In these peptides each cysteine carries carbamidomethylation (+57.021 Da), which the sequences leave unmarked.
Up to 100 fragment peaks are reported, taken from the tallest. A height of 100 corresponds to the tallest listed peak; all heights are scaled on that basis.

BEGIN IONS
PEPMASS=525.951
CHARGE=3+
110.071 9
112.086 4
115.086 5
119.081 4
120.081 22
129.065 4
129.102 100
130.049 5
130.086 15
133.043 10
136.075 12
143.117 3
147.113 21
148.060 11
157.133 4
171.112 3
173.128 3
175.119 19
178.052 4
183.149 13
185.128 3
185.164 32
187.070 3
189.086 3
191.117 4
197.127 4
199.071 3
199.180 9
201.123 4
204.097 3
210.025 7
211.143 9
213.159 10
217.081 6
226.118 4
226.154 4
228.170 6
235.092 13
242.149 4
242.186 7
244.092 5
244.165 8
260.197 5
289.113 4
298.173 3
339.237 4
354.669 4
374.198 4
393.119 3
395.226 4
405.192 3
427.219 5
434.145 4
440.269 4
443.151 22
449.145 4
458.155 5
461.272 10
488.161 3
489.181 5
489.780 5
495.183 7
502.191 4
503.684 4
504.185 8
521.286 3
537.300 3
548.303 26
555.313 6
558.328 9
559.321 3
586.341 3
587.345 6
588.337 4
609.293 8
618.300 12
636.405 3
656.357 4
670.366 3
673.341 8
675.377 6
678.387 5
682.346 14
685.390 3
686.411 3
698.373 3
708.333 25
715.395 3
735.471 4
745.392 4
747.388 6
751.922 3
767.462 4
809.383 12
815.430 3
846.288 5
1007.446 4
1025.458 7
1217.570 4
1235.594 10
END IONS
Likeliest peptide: VLKPLSETCSSNIK
P(correct): 0.99
Formula: C67H118N18O23S | Calculated monoisotopic mass: 1574.8338 Da | Matched intensity: 49% | Backbone bonds with an ion: 9 of 13 | From protein: Shugoshin 2A (Sgo2a, Q7TSY8) | Residues whose order the peaks leave open: V1-L2, P4-L5, S6-E7, S11-N12
Peak labels: 147.113 -> y1, 260.197 -> y2, 461.272 -> y4, 548.303 -> y5, 708.333 -> y6, 354.669 -> y6++, 809.383 -> y7, 405.192 -> y7++, 1025.458 -> y9, 1235.594 -> y11, 618.300 -> y11++, 682.346 -> y12++, 213.159 -> b2, 767.462 -> b7, 129.102 -> y1-H2O, 130.086 -> y1-NH3, 242.186 -> y2-H2O, 1007.446 -> y9-H2O, 1217.570 -> y11-H2O, 609.293 -> y11-H2O++, 673.341 -> y12-H2O++, 211.143 -> b4-NH3++, 185.164 -> a2, 289.113 -> int(SSN), 298.173 -> int(PLS), 339.237 -> int(LKP), 427.219 -> int(PLSE), 449.145 -> int(CSSN), 133.043 -> immonium C(cam)

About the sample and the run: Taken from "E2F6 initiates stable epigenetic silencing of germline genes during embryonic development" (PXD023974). Species sampled: Mus musculus. The sample: strain: E14TG2a embryonic stem cells; material: nuclear extract; genotype: control (no tagged E2F6); treatment: anti-HA immunoprecipitation. MS instrument: Q Exactive Plus.